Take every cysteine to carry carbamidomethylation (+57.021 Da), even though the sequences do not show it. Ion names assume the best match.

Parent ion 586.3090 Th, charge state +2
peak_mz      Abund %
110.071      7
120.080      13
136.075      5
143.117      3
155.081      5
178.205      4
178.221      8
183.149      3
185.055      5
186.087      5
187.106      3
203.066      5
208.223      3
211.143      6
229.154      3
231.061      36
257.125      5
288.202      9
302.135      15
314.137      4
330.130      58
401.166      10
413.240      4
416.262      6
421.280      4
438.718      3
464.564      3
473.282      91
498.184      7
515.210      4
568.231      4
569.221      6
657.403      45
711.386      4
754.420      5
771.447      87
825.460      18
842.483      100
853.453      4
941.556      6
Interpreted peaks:
| m/z | ion |
|---|---|
| 288.20 | y(2) |
| 416.26 | y(3) |
| 473.28 | y(4) |
| 657.40 | y(6) |
| 771.45 | y(7) |
| 842.48 | y(8) |
| 941.56 | y(9) |
| 231.06 | b(2) |
| 330.13 | b(3) |
| 401.17 | b(4) |
| 515.21 | b(5) |
| 754.42 | y(7)-NH3 |
| 825.46 | y(8)-NH3 |
| 498.18 | b(5)-NH3 |
| 568.23 | b(6)-H2O |
| 569.22 | b(6)-NH3 |
| 203.07 | a(2) |
| 302.14 | a(3) |
| 186.09 | internal AN |
| 257.13 | internal ANA |
Assignment: DDVANALGQRL
Certainty: 99%
Mods: none
Molecular formula: C48H82N16O18
Monoisotopic mass: 1170.5993 Da
Precursor error: +3.5 ppm
Explained intensity: 85%
Bond coverage: 7 of 10
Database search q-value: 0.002
Neutral mass: 1170.603 Da
Peptide ends: one end was not made by the enzyme
Order not shown by the fragments: A6-L7, R10-L11

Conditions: Sample conditions: run type: standard; material: synthetic tryptic peptide pool. Spectra were acquired by HCD fragmentation; the instrument was Orbitrap Fusion ETD. The sample consists of synthetic peptides.